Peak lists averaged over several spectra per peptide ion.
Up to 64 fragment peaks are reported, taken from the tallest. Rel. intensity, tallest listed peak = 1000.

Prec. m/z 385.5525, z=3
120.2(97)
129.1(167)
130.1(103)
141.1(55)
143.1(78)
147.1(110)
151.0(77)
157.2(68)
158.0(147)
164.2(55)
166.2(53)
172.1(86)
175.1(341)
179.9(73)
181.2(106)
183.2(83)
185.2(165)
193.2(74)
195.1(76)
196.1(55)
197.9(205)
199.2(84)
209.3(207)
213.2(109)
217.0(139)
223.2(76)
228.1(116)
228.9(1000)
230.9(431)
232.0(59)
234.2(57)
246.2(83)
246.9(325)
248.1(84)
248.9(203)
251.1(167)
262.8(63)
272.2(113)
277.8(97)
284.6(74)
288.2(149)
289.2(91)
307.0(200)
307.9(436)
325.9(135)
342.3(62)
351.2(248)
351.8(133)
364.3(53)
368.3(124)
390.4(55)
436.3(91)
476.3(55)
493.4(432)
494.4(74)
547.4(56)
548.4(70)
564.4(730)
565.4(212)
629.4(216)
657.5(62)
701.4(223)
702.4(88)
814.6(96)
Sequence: GAVLLHAGFGGR [0.99]
Mods: none | Chemical formula: C52H83N17O13 | Monoisotopic mass: 1153.6356 Da | Order not fixed by the main ion series: G1-A2, F9-G11
Marked peaks: y1 +R = 175.1, y4 +FGG = 436.3, y5 +G = 493.4, y6 +A = 564.4, y7 +H = 701.4, y7²⁺ = 351.2, y8 +L = 814.6, b2 +GA = 129.1, b3 +V = 228.1, y1-H2O = 157.2, y5-NH3 = 476.3, y3-NH3 or y8³⁺ = 272.2, imm(F) = 120.2, y5 13C = 494.4, y6 13C = 565.4, y7 13C = 702.4

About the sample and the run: organism=Zea mays. Note that fragmentation was by HCD. Fragment m/z values are accurate only to about 0.5.